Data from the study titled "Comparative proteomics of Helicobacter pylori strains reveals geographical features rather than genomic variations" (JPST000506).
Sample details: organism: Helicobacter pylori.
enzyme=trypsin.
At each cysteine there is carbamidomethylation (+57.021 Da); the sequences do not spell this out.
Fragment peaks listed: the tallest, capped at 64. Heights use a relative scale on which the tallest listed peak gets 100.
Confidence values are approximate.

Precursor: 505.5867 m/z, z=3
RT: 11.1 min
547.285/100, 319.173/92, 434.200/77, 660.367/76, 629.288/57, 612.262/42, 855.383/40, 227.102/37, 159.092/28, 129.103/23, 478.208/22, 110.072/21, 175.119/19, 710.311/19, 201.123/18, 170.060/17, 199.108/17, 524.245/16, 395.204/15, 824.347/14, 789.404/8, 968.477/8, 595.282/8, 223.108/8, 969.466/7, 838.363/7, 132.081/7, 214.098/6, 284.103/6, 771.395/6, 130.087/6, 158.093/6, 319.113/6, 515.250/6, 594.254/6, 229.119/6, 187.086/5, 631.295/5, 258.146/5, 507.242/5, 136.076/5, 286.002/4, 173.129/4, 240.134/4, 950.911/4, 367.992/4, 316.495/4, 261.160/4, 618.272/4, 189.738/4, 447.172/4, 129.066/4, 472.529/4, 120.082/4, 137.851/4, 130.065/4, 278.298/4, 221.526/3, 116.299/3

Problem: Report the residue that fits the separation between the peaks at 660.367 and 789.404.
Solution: The spacing of 129.037 matches glutamate (E), whose residue mass is 129.043.

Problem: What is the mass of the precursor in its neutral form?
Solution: 1513.738 Da, obtained as 3 × (m/z − 1.00728).

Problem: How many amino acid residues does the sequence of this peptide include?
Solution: 13 residues long.

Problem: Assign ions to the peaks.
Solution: 175.119 y1; 319.173 y3; 434.200 y4; 547.285 y5; 660.367 y6; 789.404 y7; 395.204 y7++; 258.146 b2; 515.250 b4; 629.288 b5; 855.383 b7; 968.477 b8; 158.093 y1-NH3; 771.395 y7-H2O; 240.134 b2-H2O; 612.262 b5-NH3; 838.363 b7-NH3; 199.108 int PE-CO; 201.123 int LN[Deamidated]-CO; 227.102 int PE; 229.119 int LN[Deamidated]

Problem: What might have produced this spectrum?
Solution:
#1 KEQENPEILN[Deamidated]GSR: confident

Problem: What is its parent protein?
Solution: Signal recognition particle protein (ffh, P56005, Helicobacter pylori), residues 379 to 391.

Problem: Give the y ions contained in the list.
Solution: y1, y3, y4, y5, y6 and y7.

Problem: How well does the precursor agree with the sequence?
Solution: m/z (calc) = 505.5864; error = +0.7 ppm.

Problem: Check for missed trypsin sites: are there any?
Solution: The chain stayed uncut after K1, which makes 1.